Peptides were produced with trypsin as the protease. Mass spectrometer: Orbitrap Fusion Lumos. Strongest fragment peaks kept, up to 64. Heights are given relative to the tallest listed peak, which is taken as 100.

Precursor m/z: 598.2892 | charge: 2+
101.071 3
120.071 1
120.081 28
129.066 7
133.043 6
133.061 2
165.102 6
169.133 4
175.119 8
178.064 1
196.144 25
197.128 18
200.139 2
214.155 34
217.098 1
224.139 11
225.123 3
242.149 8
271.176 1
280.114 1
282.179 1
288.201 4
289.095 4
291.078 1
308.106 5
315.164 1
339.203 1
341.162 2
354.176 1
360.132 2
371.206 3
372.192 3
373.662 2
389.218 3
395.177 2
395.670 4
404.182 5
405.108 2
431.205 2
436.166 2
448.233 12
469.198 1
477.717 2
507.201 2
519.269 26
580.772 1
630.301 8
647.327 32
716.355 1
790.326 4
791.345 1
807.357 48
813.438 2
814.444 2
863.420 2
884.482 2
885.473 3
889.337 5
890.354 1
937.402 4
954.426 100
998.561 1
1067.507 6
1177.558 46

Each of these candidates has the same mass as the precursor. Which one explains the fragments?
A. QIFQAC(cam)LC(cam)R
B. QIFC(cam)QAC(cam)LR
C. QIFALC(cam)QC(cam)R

B (QIFC(cam)QAC(cam)LR).

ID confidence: 99%
Ions assigned: {"a1": 101.071, "imm F": 120.081, "imm C(cam)": 133.043, "y1": 175.119, "a2": 214.155, "b2-H2O": 224.139, "b2-NH3": 225.123, "b2": 242.149, "y2-NH3": 271.176, "y2": 288.201, "internal-C(cam)Q": 289.095, "internal-FC(cam)": 308.106, "internal-C(cam)QA": 360.132, "b3-H2O": 371.206, "b3-NH3": 372.192, "b3": 389.218, "y6-NH3^2": 395.670, "y6^2": 404.182, "y3-NH3": 431.205, "internal-FC(cam)Q": 436.166, "y3": 448.233, "y7-NH3^2": 469.198, "y7^2": 477.717, "internal-FC(cam)QA": 507.201, "y4": 519.269, "y5-NH3": 630.301, "y5": 647.327, "y6-NH3": 790.326, "y6": 807.357, "b7-H2O": 890.354, "y7-NH3": 937.402, "y7": 954.426, "y8": 1067.507}